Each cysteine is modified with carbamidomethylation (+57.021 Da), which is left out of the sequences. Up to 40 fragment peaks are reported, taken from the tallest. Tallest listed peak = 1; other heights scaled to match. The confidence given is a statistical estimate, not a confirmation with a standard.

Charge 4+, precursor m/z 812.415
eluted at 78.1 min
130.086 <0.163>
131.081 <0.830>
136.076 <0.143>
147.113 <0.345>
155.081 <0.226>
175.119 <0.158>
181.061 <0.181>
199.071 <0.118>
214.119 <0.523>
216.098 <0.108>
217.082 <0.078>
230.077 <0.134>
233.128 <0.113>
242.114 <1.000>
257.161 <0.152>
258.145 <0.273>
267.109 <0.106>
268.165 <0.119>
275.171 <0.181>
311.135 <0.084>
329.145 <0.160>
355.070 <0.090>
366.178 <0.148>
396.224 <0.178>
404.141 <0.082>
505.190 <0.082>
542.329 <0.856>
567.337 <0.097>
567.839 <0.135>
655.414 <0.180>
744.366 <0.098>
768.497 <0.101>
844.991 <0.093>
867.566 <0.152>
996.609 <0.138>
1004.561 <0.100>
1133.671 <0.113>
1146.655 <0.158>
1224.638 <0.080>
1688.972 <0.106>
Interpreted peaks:
y1 +K: 147.113
y2 +Q: 275.171
y5 +PGL: 542.329
y6 +L: 655.414
y7 +L: 768.497
y8 +V: 867.566
y9 +E: 996.609
y10 +H: 1133.671
y10(2+): 567.337
y1-17: 130.086
y2-18: 257.161
y2-17: 258.145
AAA internal: 214.119
LPG internal: 268.165
EVH internal: 366.178
PGLQ internal: 396.224
SSND internal: 404.141
y10(2+) M+1: 567.839
Best hit: (ac)-SQSSNDTFPTAMHIAAAIEVHEVLLPGLQK (fairly high)
Molecular formula: C143H228N38O46S
Monoisotopic mass: 3245.6391 Da
Intensity explained: 48%
Cleavages seen: 8 of 29
From protein: Fumarate hydratase, mitochondrial (FH, P07954)
Protein's organism: Homo sapiens
Order taken from the database: S1-V20, P26-L28

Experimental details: Origin (species): Homo sapiens. enzyme=trypsin. The peptide ions were fragmented by HCD.